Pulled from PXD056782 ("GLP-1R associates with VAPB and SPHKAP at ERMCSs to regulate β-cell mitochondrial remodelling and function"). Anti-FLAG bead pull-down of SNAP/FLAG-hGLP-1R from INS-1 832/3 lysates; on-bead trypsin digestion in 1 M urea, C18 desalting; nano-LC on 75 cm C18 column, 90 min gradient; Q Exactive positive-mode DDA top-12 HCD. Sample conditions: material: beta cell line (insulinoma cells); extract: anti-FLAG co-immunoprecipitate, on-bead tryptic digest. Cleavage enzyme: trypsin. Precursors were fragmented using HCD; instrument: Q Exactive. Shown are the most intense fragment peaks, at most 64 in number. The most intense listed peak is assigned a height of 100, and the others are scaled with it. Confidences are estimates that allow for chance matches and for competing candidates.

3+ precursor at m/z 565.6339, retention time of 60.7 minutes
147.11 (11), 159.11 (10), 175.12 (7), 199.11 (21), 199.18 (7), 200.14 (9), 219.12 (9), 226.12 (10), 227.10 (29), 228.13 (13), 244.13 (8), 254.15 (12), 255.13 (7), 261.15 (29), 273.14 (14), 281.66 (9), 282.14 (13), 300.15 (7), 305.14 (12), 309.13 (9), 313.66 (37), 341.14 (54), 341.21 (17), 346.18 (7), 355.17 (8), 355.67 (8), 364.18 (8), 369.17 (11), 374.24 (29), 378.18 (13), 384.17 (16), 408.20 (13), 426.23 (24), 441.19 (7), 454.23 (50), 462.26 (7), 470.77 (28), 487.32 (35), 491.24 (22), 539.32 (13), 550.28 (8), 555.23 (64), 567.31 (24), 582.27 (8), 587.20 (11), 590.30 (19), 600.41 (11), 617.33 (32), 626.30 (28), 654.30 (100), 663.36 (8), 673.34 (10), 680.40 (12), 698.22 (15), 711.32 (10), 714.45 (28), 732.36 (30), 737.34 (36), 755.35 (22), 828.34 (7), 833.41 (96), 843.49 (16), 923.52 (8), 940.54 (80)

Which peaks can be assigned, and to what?
147.11 (y1) | 261.15 (y2) | 374.24 (y3) | 487.32 (y4) | 600.41 (y5) | 714.45 (y6) | 843.49 (y7) | 940.54 (y8) | 470.77 (y8 2+) | 384.17 (b3) | 441.19 (b4) | 555.23 (b5) | 654.30 (b6) | 755.35 (b7) | 378.18 (b7 2+) | 244.13 (y2-NH3) | 923.52 (y8-NH3) | 462.26 (y8-NH3 2+) | 491.24 (b5-CH4SO) | 590.30 (b6-CH4SO) | 737.34 (b7-H2O) | 369.17 (b7-H2O 2+) | 219.12 (a2) | 626.30 (a6) | 199.11 (int. TP) | 200.14 (int. NI-CO) | 227.10 (int. PE) | 228.13 (int. NI) | 309.13 (int. HGN) | 341.14 (int. PEN) | 341.21 (int. NII) | 408.20 (int. VHGN) | 454.23 (int. PENI) | 567.31 (int. PENII) | 680.40 (int. PENIIL)

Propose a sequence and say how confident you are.
M[Oxidation]VHGNVTPENIILNK - firm

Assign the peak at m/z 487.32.
m/z 487.32 is y4: the last 4 residues (ILNK), charge 1+.

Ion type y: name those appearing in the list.
y1, y2, y3, y4, y5, y6, y7 and y8.

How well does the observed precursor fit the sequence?
The computed m/z is 565.6347; the error is therefore -1.3 ppm.